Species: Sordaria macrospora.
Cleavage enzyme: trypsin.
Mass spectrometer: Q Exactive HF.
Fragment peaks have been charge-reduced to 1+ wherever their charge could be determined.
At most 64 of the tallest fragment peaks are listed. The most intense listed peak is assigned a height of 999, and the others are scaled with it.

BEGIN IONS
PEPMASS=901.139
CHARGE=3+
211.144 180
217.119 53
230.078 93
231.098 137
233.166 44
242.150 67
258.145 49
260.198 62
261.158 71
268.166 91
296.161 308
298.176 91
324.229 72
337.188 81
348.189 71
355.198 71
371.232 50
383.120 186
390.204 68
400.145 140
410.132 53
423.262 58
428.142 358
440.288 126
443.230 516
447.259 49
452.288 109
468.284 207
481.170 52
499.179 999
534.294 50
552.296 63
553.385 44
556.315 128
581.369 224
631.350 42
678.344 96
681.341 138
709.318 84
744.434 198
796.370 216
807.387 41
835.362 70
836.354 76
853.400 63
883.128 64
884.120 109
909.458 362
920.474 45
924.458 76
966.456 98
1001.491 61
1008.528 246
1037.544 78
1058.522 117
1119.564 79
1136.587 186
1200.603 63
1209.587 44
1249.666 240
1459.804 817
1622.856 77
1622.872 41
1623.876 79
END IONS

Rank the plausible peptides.
[-17.0265]-QSDNAPLSGLLYPILQVLDEEYLK (99%)

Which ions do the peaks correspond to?
211.144: PL internal | 230.078: DN internal | 242.150: LQ internal | 258.145: LSG internal | 260.198: y2 | 298.176: PLS internal | 324.229: PIL internal | 355.198: PLSG internal | 371.232: LSGL internal | 400.145: a4 | 410.132: b4-H2O | 423.262: y3 | 428.142: b4 | 447.259: GLLY internal | 452.288: PILQ internal | 468.284: PLSGL internal | 481.170: b5-H2O | 499.179: b5 | 534.294: y4-H2O | 552.296: y4 | 581.369: PLSGLL internal | 681.341: y5 | 709.318: b7 | 796.370: y6 | 835.362: b9-H2O | 836.354: b9-NH3 | 909.458: y7 | 966.456: b10 | 1008.528: y8 | 1119.564: y9-NH3 | 1136.587: y9 | 1249.666: y10 | 1459.804: y12 | 1622.872: y13 | 1623.876: y13 isotope

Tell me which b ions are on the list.
b4, b5, b7 and b10.

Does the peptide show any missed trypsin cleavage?
Missed cleavages: none.